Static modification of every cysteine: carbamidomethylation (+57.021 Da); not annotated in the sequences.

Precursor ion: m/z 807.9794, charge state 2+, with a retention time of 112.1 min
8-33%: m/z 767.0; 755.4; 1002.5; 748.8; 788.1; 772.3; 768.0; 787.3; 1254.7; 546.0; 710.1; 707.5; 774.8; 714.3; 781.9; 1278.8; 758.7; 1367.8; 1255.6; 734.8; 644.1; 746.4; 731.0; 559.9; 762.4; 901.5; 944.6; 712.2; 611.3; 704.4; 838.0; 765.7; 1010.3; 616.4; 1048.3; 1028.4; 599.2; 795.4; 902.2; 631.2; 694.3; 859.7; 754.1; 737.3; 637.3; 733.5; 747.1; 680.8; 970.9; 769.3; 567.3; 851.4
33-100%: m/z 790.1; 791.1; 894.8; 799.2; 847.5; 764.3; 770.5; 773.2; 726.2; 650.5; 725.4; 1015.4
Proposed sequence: DGGLMLLLSQLLLTK
P(correct): 90%
Competing matches: nothing close
PTMs: none | Explained intensity: 9%
Ions assigned: 1028.4: b10; 1254.7: b12; 1367.8: b13; 795.4: b8-H2O; 799.2: precursor-H2O^2; 1255.6: b12+i

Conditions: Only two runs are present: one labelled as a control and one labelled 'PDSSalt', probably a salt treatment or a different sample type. Digestion enzyme: trypsin. Fragment ions were generated by CID. Fragments were measured at unit resolution, so match them within 0.5 m/z.